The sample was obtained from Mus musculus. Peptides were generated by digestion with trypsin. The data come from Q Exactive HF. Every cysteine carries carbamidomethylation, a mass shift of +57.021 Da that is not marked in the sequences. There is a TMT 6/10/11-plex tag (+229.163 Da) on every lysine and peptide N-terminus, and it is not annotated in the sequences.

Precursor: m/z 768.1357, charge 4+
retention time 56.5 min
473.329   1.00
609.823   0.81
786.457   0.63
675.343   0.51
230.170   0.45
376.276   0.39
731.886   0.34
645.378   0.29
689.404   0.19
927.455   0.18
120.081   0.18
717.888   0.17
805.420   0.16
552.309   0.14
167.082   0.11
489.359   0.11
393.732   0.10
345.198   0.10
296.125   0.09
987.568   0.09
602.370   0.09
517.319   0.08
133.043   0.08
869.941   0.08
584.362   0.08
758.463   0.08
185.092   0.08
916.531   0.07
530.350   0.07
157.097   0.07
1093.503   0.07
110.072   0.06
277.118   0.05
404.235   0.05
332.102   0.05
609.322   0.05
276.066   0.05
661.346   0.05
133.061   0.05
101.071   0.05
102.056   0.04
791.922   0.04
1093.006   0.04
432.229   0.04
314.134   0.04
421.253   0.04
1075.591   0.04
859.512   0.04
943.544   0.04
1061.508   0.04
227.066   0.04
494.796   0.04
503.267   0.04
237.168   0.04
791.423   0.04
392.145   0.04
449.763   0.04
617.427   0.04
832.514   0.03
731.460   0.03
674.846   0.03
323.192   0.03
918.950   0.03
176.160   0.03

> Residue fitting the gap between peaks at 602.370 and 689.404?
The observed gap, 87.034, agrees with the residue mass of serine (S), 87.032.

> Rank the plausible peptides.
DSAQKDDMIFEDCGNVPSEPK (high)

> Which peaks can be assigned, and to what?
immonium Q = 101.071, immonium E = 102.056, immonium F = 120.081, immonium C(cam) = 133.043, internal PS-28 = 157.097, internal PS-18 = 167.082, internal PS = 185.092, cleaved tag = 230.170, y2^2 = 237.168, internal DC = 276.066, internal FE = 277.118, internal PSE-18 = 296.125, internal PSE = 314.134, internal CGN = 332.102, b1 = 345.198, y1 = 376.276, internal FED = 392.145, y5^2 = 393.732, a2 = 404.235, b2 = 432.229, y2 = 473.329, b5^2 = 494.796, b3 = 503.267, b6^2 = 552.309, y3-18 = 584.362, y3 = 602.370, b7^2 = 609.823, b8^2 = 675.343, y4 = 689.404, b9^2 = 731.886, y5 = 786.457, b10^2 = 805.420, b11^2 = 869.941, b12^2 = 927.455, b15^2 = 1093.006, b15^2 isotope = 1093.503

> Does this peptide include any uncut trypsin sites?
1 left uncut: after K5.

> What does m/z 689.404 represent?
m/z: 689.404 | Ion: y4 | Description: the last 4 residues (SEPK), charge 1+